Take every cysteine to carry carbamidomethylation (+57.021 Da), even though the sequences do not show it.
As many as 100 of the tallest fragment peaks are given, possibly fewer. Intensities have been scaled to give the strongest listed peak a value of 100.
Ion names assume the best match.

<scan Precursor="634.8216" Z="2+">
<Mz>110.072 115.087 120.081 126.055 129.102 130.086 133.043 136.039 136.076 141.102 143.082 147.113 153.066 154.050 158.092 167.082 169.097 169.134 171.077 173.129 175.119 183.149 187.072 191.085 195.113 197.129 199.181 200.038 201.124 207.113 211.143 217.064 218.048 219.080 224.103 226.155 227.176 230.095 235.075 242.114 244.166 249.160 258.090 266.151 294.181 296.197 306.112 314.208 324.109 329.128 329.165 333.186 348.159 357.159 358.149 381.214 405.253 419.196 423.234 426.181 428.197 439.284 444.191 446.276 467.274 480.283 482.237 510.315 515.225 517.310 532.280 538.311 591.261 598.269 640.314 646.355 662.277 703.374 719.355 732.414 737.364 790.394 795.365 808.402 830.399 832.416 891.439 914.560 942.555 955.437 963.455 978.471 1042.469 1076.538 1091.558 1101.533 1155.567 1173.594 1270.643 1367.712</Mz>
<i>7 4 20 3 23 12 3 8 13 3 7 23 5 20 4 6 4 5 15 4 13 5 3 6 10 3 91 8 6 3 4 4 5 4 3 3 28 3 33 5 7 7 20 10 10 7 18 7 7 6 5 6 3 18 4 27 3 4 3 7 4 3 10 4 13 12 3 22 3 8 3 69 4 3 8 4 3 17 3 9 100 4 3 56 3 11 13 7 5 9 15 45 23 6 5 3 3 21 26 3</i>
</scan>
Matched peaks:
147.113,y(1)+
294.181,y(2)+
381.214,y(3)+
480.283,y(4)+
640.314,y(5)+
737.364,y(6)+
808.402,y(7)+
955.437,y(8)+
1042.469,y(9)+
227.176,b(2)+
314.208,b(3)+
532.280,b(5)+
129.102,y(1)-H2O+
130.086,y(1)-NH3+
719.355,y(6)-H2O+
790.394,y(7)-H2O+
891.439,y(8)-CH4SO+
978.471,y(9)-CH4SO+
1091.558,y(10)-CH4SO+
296.197,b(3)-H2O+
199.181,a(2)+
306.112,int(SM(ox)A)
329.128,int(APC)
348.159,int(LSM(ox))
357.159,int(PCV)
419.196,int(LSM(ox)A)
428.197,int(APCV)
444.191,int(PCVS)
591.261,int(PCVSF)
120.081,immonium F
133.043,immonium C(cam)
Likeliest peptide: LLSM(ox)APCVSFK
Estimated confidence: high, 99%
Chemical formula: C56H93N13O16S2
Calculated monoisotopic mass: 1267.6305 Da
Precursor error: -1.4 ppm
Neutral mass: 1267.629 Da
Cleavage: one end was not made by the enzyme

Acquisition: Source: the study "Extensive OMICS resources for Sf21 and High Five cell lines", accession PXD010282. Organisms in this study: Spodoptera frugiperda and Trichoplusia ni. Sample details: strain: Sf21; material: cells; extract: tryptic peptides, high pH reversed-phase prefractionated; method: MaxQuant Andromeda peak list, HCD FTMS. The proteins were cleaved with trypsin. Peaks come from MaxQuant's processed lists, in which most multiply charged fragments are given as 1+.